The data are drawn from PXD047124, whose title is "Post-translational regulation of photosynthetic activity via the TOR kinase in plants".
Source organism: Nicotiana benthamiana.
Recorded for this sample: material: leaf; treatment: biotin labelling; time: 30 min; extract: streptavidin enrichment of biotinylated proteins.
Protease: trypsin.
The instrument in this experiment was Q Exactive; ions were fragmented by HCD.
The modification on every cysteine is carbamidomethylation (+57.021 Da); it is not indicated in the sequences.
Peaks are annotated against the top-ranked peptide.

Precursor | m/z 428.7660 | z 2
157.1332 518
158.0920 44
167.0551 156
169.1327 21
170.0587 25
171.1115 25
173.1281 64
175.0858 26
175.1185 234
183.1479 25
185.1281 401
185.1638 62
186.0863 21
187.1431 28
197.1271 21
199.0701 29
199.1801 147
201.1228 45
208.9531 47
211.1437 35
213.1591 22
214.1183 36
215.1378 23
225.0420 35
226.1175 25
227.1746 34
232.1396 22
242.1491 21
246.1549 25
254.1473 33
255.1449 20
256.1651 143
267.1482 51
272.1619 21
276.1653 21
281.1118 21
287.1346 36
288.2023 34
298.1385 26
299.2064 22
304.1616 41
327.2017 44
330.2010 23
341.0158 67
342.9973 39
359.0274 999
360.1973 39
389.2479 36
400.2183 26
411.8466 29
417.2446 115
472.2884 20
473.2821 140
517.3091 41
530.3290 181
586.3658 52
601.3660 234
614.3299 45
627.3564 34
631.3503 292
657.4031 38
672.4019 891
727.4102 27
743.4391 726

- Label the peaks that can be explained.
  157.13 -> a2 | 158.09 -> y1-NH3 | 175.12 -> y1 | 185.13 -> b2 | 199.18 -> internal LI-CO | 214.12 -> internal AAA | 227.17 -> internal LI | 256.17 -> b3 | 287.13 -> y2-NH3 | 299.21 -> a4 | 304.16 -> y2 | 327.20 -> b4 | 400.22 -> y3-NH3 | 417.24 -> y3 | 530.33 -> y4 | 601.37 -> y5 | 672.40 -> y6 | 743.44 -> y7

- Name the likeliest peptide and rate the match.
  #1 IAAALIER: 0.99

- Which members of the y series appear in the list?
  y1, y2, y3, y4, y5, y6 and y7.